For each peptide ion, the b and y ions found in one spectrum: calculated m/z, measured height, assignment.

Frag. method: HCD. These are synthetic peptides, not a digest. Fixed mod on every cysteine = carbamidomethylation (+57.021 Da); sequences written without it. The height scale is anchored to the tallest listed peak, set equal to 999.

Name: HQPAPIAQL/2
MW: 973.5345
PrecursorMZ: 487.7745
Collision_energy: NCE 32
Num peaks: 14
132.102 300 y1
217.611 110 b4^2
260.160 140 y2
266.125 759 b2
322.679 80 b6^2
331.198 30 y3
358.198 100 b7^2
363.178 50 b3
434.215 979 b4
531.267 70 b5
541.334 40 y5
644.352 999 b6
715.389 500 b7
843.447 150 b8

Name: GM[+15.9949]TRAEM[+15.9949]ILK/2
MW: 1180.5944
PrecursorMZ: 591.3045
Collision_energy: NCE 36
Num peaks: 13
147.113 999 y1
205.064 71 b2
260.197 714 y2
331.650 71 b6^2
373.281 71 y3
405.168 380 b7^2
438.752 24 y7^2
461.710 24 b8^2
462.213 48 b4
662.293 309 b6
809.328 690 b7
922.412 523 b8
1035.496 119 b9

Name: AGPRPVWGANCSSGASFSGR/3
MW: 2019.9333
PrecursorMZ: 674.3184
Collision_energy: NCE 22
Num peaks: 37
232.140 70 y2
319.172 170 y3
382.220 70 b4
382.714 70 b7^2
384.685 50 y8^2
411.224 90 b8^2
428.201 70 y9^2
446.743 220 b9^2
466.241 220 y4
503.764 400 b10^2
508.217 270 y10^2
553.273 679 y5
565.238 320 y11^2
578.341 220 b6
583.780 959 b11^2
600.757 70 y12^2
624.310 290 y6
627.296 470 b12^2
629.267 160 y13^2
670.812 270 b13^2
681.331 839 y7
699.323 140 b14^2
722.307 100 y14^2
734.841 310 b15^2
764.420 250 b7
768.363 999 y8
778.357 130 b16^2
820.368 60 y16^2
821.442 150 b8
851.891 40 b17^2
855.396 859 y9
892.479 420 b9
895.407 60 b18^2
1006.522 270 b10
1015.426 230 y10
1129.469 120 y11
1166.552 70 b11

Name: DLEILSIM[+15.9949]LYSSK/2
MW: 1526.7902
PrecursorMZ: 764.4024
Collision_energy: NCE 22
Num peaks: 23
147.113 30 y1
229.118 240 b2
234.145 80 y2
321.177 400 y3
358.161 789 b3
471.245 629 b4
484.240 150 y4
529.284 20 y9^2
584.329 330 b5
585.826 70 y10^2
597.324 90 y5
650.347 100 y11^2
671.361 120 b6
744.360 250 y6
784.445 20 b7
857.444 230 y7
931.480 70 b8
944.476 999 y8
1044.565 70 b9
1057.560 859 y9
1170.644 280 y10
1207.628 100 b10
1299.687 100 y11

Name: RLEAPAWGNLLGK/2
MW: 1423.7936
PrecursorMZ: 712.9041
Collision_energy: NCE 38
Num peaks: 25
147.113 220 y1
204.134 809 y2
270.192 30 b2
317.218 330 y3
319.685 20 b6^2
399.235 210 b3
412.724 100 b7^2
430.302 80 y4
441.235 120 b8^2
470.272 220 b4
498.257 50 b9^2
544.345 20 y5
554.799 150 b10^2
567.325 30 b5
601.367 50 y6
638.362 719 b6
787.446 20 y7
824.441 190 b7
881.463 370 b8
955.536 30 y9
995.506 999 b9
1026.573 10 y10
1108.590 300 b10
1221.674 100 b11
1278.695 60 b12

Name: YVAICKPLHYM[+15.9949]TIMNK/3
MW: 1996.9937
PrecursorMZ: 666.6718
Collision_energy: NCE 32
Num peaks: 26
147.113 250 y1
261.156 339 y2
263.139 999 b2
334.176 624 b3
392.196 285 y3
505.280 36 y4
527.246 107 y8^2
606.328 89 y5
607.291 71 b5
623.326 54 b10^2
632.315 196 y10^2
696.362 143 y11^2
753.363 71 y6
776.378 357 y12^2
803.910 18 b13^2
832.920 178 y13^2
868.438 678 y14^2
869.430 321 b14^2
916.427 143 y7
917.972 54 y15^2
945.523 18 b8
1053.486 107 y8
1082.582 36 b9
1166.570 18 y9
1263.622 357 y10
1392.680 36 b11

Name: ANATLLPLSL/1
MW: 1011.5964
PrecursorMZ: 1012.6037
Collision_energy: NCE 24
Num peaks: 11
358.172 20 b4
429.271 999 y4
471.256 200 b5
542.355 290 y5
584.340 729 b6
655.439 30 y6
681.393 50 b7
756.487 10 y7
794.477 100 b8
827.524 10 y8
881.509 110 b9